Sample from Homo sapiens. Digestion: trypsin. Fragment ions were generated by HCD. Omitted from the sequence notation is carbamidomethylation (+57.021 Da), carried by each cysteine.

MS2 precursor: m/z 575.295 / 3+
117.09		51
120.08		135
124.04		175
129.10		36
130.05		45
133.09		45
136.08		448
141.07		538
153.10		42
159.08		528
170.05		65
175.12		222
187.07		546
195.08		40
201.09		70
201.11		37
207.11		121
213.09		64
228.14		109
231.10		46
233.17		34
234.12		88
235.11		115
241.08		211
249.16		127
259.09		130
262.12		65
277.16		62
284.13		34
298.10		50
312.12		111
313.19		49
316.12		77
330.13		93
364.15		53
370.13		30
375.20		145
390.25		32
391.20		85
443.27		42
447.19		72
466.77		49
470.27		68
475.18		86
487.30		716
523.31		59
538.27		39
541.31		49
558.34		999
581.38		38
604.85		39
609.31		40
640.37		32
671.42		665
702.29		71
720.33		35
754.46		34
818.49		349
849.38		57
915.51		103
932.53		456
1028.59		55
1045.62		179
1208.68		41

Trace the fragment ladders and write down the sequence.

With a charge of 3+, the precursor at m/z 575.295 amounts to 1722.863 Da as a neutral molecule.

The y series is read from the C-terminus and starts from water plus a proton (19.018):
y1 175.12: +156.10 = R
y3 390.25: +215.13 = a gap consistent with K + S
y4 487.30: +97.05 = P
y5 558.34: +71.04 = A
y6 671.42: +113.08 = L/I
y7 818.49: +147.07 = F
y8 932.53: +114.04 = N
y9 1045.62: +113.09 = L/I
y10 1208.68: +163.06 = Y
The whole peptide (MH+) lies 515.19 above the last y ion, matching a gap of unknown composition

b-ion ladder, read starting at the N-terminus, from a single proton (1.007):
b? 187.07: +186.06 = a gap consistent with W, or A + D, or E + G
b? 316.12: +129.05 = E

Between the cleavages of b 316.12 and y 1208.68, by the precursor mass: 200.08 = a gap consistent with A + E

Reading, N- to C-terminus: <186.06>E<200.08>YLNFLAP<215.13>R (unresolved stretches are given as masses). L is written for L/I.

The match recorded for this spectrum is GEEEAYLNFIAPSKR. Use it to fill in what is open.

The gap of 186.06 is GE, calculated 186.064.
The gap of 200.08 is EA, calculated 200.080.
The gap of 215.13 is SK, calculated 215.127.
The whole peptide comes to 1722.858 Da, against 1722.863 measured.

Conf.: confident, 99%
Peaks accounted for: 175.12 y1, 390.25 y3, 487.30 y4, 558.34 y5, 671.42 y6, 818.49 y7, 932.53 y8, 466.77 y8^2, 1045.62 y9, 523.31 y9^2, 1208.68 y10, 604.85 y10^2, 640.37 y11^2, 187.07 b2, 316.12 b3, 470.27 y4-17, 541.31 y5-17, 915.51 y8-17, 1028.59 y9-17, 298.10 b3-18, 159.08 a2, 201.09 int(EA), 207.11 int(AY-28), 228.14 int(LN), 231.10 int(EE-28), 234.12 int(NF-28), 235.11 int(AY), 241.08 int(EE-18), 249.16 int(YL-28), 259.09 int(EE), 262.12 int(NF), 277.16 int(YL), 312.12 int(EEA-18), 313.19 int(PSK), 330.13 int(EEA), 364.15 int(EAY), 375.20 int(LNF), 391.20 int(YLN), 538.27 int(YLNF), 120.08 immonium F, 136.08 immonium Y